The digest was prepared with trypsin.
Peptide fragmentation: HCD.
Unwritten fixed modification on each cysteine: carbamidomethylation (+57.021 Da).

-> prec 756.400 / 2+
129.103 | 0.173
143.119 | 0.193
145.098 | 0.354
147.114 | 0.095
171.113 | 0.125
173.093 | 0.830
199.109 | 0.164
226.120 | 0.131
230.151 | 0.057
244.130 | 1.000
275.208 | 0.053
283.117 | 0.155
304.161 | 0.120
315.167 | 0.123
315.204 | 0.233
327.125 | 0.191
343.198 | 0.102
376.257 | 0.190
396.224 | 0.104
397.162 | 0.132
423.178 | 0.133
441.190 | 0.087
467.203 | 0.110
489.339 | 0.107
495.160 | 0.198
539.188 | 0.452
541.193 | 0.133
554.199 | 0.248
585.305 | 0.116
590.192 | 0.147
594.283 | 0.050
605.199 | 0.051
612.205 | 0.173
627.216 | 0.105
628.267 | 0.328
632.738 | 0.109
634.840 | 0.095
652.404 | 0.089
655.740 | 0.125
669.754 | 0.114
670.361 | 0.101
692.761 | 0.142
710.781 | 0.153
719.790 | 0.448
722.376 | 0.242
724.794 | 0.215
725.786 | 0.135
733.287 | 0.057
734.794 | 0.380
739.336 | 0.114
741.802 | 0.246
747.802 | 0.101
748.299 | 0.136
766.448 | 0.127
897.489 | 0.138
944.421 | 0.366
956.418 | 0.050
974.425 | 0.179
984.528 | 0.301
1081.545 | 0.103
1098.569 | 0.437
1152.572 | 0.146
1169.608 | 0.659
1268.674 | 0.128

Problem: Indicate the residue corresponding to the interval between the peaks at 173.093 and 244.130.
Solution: The spacing of 71.037 matches alanine (A), whose residue mass is 71.037.

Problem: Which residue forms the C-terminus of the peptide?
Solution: Lysine, i.e. K.

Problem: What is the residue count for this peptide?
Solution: Residue count: 14.

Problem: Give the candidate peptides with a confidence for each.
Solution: TAAVANSMNYLTKK (almost certain)

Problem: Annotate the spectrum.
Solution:
129.10 → y1-H2O
143.12 → int(AV-CO)
145.10 → a2
147.11 → y1
171.11 → int(AV)
173.09 → b2
226.12 → b3-H2O
230.15 → int(TK)
244.13 → b3
275.21 → y2
315.20 → a4
343.20 → b4
376.26 → y3
396.22 → b5-H2O
489.34 → y4
585.31 → y10++
634.84 → y11++
652.40 → y5
670.36 → y12++
766.45 → y6
897.49 → y7
984.53 → y8
1081.55 → y9-NH3
1098.57 → y9
1152.57 → y10-NH3
1169.61 → y10
1268.67 → y11

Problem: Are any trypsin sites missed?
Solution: 1 missed: after K13.

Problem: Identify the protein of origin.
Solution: UDP-glucose:glycoprotein glucosyltransferase 1 (UGGT1, Q9NYU2), residues 732 to 745.